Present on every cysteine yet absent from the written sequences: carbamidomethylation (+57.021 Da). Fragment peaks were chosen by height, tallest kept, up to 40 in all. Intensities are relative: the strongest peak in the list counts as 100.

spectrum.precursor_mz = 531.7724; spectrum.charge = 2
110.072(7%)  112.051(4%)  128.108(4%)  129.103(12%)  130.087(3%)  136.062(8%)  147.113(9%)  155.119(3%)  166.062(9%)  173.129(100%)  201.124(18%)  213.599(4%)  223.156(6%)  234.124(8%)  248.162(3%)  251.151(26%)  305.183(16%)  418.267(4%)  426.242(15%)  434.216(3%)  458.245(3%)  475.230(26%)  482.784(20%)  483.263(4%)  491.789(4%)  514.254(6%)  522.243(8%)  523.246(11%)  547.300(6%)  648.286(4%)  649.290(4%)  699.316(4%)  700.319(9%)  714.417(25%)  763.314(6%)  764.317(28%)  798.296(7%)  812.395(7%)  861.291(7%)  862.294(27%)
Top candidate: LHNS[Phospho]LIGTK
Assignment confidence: confident
Molecular formula: C43H76N13O16P; Theoretical neutral mass: 1061.5271 Da; Intensity explained: 43%; Bond coverage: 6 of 8; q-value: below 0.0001; Source protein: Vigilin (HDLBP, Q00341); Residues: 664-672; Organism: Homo sapiens; Observed mass: 1061.530 Da
Fragment annotation:
110.072(7%) [imm H]  112.051(4%) [?]  128.108(4%) [?]  129.103(12%) [y1-18]  130.087(3%) [y1-17]  136.062(8%) [?]  147.113(9%) [y1]  155.119(3%) [?]  166.062(9%) [?]  173.129(100%) [?]  201.124(18%) [y4-17^2+]  213.599(4%) [?]  223.156(6%) [a2]  234.124(8%) [?]  248.162(3%) [y2]  251.151(26%) [b2]  305.183(16%) [y3]  418.267(4%) [y4]  426.242(15%) [y8-98^2+]  434.216(3%) [b4-98]  458.245(3%) [?]  475.230(26%) [y8^2+]  482.784(20%) [p-98^2+]  483.263(4%) [?]  491.789(4%) [?]  514.254(6%) [?]  522.243(8%) [?]  523.246(11%) [?]  547.300(6%) [b5-98]  648.286(4%) [?]  649.290(4%) [?]  699.316(4%) [?]  700.319(9%) [?]  714.417(25%) [y7-98]  763.314(6%) [?]  764.317(28%) [?]  798.296(7%) [?]  812.395(7%) [y7]  861.291(7%) [?]  862.294(27%) [?]

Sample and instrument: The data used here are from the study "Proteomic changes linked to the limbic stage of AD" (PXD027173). Taxon: Homo sapiens. Experimental condition: material: brain tissue, perirhinal cortex; clinical group: Alzheimer's disease (Braak stage III-IV); extract: Fe(III)-IMAC phosphopeptide enrichment. For digestion, trypsin was used. The measurements used Q Exactive HF as the mass spectrometer and HCD for fragmentation.